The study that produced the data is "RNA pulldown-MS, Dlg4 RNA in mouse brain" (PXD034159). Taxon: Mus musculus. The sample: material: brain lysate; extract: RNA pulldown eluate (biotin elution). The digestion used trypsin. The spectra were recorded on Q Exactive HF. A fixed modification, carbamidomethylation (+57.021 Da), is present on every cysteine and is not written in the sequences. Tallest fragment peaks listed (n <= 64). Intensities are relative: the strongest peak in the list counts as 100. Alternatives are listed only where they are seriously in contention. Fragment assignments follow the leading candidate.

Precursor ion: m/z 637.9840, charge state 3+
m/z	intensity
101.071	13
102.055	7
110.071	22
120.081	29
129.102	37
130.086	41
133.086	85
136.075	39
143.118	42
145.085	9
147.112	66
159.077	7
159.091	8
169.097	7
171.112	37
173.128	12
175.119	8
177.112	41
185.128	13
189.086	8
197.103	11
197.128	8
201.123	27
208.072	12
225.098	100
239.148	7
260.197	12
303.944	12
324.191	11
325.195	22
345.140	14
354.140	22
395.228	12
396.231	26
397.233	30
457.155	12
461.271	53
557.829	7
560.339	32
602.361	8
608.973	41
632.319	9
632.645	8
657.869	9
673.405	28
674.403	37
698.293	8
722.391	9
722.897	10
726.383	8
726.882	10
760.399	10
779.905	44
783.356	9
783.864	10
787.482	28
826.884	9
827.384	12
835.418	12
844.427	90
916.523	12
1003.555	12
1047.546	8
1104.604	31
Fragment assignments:
y1 +K 147.112
y2 +L 260.197
y10^2 557.829
y12^2 +AE 657.869
y13^2 +E 722.391
y14^2 +N[Deamidated] 779.905
y15^2 +E 844.427
y16^3 +H 608.973
b2 +SH 225.098
b3 +E 354.140
b14^2 783.356
b15^2 +S 826.884
y1-H2O 129.102
y1-NH3 130.086
y15-H2O^2 835.418
a2 197.103
imm Q 101.071
imm E 102.055
imm H 110.071
y13^2 13C 722.897
b14^2 13C 783.864
b15^2 13C 827.384
Best hit: SHEN[Deamidated]EAEALRGEIQSLK
Confidence: 0.98
Also possible: none found
Precursor error: -1.7 ppm | From protein: Unconventional myosin-Va (Myo5a, Q99104) | Organism: Mus musculus | Observed mass: 1910.930 Da